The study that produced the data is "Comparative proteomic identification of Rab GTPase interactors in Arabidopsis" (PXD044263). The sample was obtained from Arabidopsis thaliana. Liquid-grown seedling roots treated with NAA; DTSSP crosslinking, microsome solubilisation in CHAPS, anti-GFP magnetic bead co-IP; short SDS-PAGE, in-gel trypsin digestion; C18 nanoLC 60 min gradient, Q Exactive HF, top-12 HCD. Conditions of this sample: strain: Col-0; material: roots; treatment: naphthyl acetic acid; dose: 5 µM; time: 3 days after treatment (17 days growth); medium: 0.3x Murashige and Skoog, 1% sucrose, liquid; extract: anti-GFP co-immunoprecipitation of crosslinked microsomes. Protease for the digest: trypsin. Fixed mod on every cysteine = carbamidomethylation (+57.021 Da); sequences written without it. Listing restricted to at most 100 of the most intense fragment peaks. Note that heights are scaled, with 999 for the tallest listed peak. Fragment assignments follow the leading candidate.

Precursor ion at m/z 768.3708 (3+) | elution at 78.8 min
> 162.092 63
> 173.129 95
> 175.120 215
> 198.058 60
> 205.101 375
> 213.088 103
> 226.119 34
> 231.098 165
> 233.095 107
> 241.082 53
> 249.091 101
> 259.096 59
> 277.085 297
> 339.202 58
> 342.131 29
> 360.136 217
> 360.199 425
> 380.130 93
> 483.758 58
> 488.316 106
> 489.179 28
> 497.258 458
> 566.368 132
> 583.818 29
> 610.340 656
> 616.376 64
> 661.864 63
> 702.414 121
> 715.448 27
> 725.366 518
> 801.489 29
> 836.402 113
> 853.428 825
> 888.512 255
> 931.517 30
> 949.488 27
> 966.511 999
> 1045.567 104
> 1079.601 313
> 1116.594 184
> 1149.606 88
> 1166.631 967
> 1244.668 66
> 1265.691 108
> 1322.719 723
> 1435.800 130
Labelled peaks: 175.120 y1, 205.101 a2, 213.088 internal-ET-H2O, 231.098 internal-ET, 233.095 b2, 249.091 internal-M[+15.9949]E-CO, 277.085 internal-M[+15.9949]E, 360.199 y3, 380.130 b3, 483.758 y8^2, 489.179 internal-ETEE, 497.258 y4, 583.818 y10^2, 610.340 y5, 661.864 y12^2, 725.366 y6, 836.402 y7-NH3, 853.428 y7, 949.488 y8-NH3, 966.511 y8, 1079.601 y9, 1149.606 y10-NH3, 1166.631 y10, 1265.691 y11, 1322.719 y12, 1435.800 y13
Leading candidate: TMM[+15.9949]ETEEIGVSILQDLHGQR (prob. 70%); TM[+15.9949]METEEIGVSILQDLHGQR (prob. 30%)
Precursor neutral mass: 2302.091 Da